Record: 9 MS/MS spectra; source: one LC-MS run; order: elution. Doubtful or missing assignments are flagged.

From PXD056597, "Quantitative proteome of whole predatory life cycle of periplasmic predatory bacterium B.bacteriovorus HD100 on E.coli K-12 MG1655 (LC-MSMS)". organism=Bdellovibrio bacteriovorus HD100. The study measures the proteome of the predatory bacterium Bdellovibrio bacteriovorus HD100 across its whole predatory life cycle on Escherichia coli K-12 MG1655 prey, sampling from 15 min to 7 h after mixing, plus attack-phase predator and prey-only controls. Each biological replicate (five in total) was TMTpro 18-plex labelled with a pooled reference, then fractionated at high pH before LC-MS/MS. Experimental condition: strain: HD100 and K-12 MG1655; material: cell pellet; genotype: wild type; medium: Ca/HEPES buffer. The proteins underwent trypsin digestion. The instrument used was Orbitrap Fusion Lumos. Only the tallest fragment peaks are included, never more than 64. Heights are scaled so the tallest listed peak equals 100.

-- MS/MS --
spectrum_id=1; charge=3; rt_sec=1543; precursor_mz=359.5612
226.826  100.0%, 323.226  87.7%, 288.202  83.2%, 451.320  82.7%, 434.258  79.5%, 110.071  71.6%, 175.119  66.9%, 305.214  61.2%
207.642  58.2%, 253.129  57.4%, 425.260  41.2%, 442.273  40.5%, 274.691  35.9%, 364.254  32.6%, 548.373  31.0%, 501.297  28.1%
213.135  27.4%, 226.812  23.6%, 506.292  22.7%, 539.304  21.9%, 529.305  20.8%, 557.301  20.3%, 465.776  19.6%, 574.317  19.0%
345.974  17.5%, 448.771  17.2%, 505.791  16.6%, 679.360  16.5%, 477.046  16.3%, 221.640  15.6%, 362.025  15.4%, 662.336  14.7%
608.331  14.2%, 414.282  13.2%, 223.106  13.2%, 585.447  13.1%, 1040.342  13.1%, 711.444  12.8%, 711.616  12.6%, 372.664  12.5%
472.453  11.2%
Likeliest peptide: no confident match

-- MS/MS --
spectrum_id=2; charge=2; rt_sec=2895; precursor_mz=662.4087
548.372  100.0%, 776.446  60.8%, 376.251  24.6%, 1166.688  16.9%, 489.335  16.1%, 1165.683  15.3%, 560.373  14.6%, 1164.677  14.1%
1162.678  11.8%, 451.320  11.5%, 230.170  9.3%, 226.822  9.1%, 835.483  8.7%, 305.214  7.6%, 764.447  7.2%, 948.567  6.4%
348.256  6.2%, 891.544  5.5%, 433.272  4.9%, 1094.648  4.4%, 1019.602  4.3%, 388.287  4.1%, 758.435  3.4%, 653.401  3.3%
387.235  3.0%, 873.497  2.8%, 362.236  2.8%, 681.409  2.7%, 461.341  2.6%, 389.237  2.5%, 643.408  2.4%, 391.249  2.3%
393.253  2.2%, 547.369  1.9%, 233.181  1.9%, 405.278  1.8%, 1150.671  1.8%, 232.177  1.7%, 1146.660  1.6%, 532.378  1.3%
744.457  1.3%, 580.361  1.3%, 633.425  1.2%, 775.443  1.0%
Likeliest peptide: (tmtpro)-ALATDPK(tmtpro) (medium)
Fragment assignments: 451.320 [y1 +K(tmtpro)], 548.372 [y2 +P], 764.447 [y4 +TD], 835.483 [y5 +A], 948.567 [y6 +L], 376.251 [b1 +(tmtpro)-A], 489.335 [b2 +L], 560.373 [b3 +A], 776.446 [b5 +TD], 873.497 [b6 +P], 643.408 [b4-H2O], 758.435 [b5-H2O], 348.256 [a1], 461.341 [a2], 532.378 [a3], 653.401 [precursor-H2O 2+], 305.214 [intact tag]

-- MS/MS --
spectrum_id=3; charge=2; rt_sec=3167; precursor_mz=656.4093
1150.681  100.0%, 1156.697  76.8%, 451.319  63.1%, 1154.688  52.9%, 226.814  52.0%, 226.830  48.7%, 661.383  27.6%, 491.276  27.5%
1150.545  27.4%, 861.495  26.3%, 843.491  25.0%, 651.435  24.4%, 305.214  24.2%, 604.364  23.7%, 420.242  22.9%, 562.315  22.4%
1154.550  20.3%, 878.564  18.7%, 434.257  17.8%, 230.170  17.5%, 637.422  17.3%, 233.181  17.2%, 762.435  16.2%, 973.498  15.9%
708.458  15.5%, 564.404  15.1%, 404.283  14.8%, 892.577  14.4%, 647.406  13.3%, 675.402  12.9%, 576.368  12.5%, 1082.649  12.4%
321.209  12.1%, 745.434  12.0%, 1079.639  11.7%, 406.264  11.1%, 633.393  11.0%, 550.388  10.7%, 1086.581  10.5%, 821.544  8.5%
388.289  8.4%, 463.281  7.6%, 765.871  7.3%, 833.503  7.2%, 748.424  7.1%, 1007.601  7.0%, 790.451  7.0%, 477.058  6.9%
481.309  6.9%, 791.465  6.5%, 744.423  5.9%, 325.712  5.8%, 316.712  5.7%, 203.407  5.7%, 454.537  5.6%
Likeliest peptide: (tmtpro)-EGAVSLK(tmtpro) (medium)
Fragment assignments: 451.319 [y1 +K(tmtpro)], 564.404 [y2 +L], 651.435 [y3 +S], 821.544 [y5 +AV], 878.564 [y6 +G], 434.257 [b1 +(tmtpro)-E], 491.276 [b2 +G], 562.315 [b3 +A], 661.383 [b4 +V], 748.424 [b5 +S], 861.495 [b6 +L], 843.491 [b6-H2O], 406.264 [a1], 463.281 [a2], 633.393 [a4], 833.503 [a6], 647.406 [precursor-H2O 2+], 305.214 [intact tag]

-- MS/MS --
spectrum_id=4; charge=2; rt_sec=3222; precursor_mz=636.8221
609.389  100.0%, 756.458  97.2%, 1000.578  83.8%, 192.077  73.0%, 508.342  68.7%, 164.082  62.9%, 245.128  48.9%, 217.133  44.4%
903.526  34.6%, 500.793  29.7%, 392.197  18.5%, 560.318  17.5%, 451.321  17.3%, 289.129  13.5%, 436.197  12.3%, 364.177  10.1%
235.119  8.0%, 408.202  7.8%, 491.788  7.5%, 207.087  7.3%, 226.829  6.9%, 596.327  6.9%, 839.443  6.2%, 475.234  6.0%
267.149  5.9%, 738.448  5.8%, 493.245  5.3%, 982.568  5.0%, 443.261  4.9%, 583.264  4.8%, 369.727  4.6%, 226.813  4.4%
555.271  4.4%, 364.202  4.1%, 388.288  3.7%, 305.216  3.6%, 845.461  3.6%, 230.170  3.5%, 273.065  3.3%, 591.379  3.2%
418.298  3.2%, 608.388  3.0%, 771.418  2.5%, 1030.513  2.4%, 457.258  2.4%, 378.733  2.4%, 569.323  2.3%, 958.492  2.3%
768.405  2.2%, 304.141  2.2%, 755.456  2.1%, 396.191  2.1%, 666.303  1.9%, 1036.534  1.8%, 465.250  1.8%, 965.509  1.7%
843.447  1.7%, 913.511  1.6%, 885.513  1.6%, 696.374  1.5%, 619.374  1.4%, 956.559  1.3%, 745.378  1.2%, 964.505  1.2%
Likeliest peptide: not identified

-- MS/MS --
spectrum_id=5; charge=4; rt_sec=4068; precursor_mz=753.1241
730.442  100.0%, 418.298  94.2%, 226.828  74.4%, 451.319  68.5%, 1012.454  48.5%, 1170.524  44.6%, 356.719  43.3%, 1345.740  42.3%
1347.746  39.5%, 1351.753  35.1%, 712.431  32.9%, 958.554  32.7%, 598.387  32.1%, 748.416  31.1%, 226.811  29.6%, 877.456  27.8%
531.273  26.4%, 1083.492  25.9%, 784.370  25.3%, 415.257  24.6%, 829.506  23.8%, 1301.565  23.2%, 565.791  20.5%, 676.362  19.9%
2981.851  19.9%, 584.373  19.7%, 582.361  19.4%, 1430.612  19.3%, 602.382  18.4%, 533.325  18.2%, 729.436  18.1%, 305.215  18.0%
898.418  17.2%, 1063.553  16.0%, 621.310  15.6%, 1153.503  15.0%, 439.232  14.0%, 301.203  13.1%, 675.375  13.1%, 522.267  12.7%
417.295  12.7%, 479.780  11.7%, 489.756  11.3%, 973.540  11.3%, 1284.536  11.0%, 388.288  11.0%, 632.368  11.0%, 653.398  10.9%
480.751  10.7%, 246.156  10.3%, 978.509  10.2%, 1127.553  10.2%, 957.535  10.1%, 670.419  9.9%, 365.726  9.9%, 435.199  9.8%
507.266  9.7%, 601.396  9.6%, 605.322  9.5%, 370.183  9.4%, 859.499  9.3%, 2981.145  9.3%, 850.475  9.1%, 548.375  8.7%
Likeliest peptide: unassigned
Part of the spectrum fits: (tmtpro)-LPSQVEMSANNYNNFAR [z=3] - 246.156 [y2], 507.266 [y4], 602.382 [b3], 621.310 [y5], 730.442 [b4], 784.370 [y6], 829.506 [b5], 898.418 [y7], 958.554 [b6], 1012.454 [y8], 1083.492 [y9], 1170.524 [y10], 1301.565 [y11], 1430.612 [y12]

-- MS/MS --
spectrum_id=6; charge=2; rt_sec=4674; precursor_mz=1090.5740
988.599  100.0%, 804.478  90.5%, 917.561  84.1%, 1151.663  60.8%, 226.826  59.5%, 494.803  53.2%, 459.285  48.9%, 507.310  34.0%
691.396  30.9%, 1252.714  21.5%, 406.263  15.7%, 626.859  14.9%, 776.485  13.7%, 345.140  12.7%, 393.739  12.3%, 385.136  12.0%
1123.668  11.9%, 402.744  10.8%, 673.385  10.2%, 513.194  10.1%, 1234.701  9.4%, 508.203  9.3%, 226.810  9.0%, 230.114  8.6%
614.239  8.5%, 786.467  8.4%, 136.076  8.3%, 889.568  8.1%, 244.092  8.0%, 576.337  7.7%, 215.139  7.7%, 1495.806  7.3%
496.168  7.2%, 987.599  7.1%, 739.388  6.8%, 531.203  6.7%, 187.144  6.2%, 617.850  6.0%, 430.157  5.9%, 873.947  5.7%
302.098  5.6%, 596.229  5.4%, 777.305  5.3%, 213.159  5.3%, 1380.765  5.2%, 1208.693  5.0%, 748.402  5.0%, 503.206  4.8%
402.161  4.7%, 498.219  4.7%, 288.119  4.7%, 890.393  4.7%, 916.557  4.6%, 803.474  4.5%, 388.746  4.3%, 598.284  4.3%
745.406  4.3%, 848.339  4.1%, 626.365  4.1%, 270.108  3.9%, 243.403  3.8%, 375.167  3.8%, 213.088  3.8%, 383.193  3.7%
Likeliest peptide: none found

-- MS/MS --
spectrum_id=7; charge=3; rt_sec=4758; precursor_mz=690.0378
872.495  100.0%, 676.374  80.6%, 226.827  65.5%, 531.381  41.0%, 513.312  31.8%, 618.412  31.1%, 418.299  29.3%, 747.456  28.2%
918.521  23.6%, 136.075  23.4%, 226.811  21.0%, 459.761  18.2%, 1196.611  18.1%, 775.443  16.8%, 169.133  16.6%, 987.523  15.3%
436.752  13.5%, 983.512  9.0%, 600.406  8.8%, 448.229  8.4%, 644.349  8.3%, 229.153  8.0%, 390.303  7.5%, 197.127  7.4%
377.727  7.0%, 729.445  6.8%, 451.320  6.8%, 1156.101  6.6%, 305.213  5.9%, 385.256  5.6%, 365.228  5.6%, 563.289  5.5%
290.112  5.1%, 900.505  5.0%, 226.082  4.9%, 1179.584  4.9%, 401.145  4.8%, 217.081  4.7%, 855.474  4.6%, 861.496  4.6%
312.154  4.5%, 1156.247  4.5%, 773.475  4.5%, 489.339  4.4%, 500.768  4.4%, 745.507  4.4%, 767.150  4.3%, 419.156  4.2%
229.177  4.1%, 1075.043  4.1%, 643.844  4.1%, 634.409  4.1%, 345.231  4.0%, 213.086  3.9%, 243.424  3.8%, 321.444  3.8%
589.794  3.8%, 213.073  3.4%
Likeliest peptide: unknown

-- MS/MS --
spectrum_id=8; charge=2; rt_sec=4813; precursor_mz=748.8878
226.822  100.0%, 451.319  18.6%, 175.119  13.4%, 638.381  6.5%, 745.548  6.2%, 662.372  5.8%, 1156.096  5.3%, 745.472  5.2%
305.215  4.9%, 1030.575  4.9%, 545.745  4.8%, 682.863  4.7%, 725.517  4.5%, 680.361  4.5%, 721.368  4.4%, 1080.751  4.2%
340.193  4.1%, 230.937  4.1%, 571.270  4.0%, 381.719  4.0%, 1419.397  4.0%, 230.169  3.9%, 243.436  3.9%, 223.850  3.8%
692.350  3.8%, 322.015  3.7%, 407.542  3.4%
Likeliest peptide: unassigned

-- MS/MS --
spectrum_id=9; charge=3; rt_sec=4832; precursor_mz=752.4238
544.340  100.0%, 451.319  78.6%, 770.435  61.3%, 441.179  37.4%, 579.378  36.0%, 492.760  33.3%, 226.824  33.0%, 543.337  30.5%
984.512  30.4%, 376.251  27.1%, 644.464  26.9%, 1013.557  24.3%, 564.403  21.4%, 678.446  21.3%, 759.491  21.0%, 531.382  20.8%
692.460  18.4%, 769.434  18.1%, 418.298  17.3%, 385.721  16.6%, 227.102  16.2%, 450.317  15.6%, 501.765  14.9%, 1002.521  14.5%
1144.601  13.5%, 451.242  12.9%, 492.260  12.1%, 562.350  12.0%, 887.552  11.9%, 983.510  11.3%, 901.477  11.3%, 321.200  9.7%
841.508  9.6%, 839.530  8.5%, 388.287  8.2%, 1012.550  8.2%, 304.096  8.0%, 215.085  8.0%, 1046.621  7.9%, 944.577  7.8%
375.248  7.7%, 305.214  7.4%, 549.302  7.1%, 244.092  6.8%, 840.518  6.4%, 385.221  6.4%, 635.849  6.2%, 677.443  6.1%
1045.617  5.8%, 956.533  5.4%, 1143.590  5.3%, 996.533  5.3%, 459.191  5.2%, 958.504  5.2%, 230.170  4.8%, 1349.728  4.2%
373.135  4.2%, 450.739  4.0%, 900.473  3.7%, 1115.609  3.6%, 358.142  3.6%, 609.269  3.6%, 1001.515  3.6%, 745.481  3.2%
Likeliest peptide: (tmtpro)-APAPELTAMLDYNLK(tmtpro) (high)
Fragment assignments: 451.319 [y1 +K(tmtpro)], 564.403 [y2 +L], 678.446 [y3 +N], 841.508 [y4 +Y], 956.533 [y5 +D], 376.251 [b1 +(tmtpro)-A], 544.340 [b3 +PA], 770.435 [b5 +PE], 305.214 [intact tag]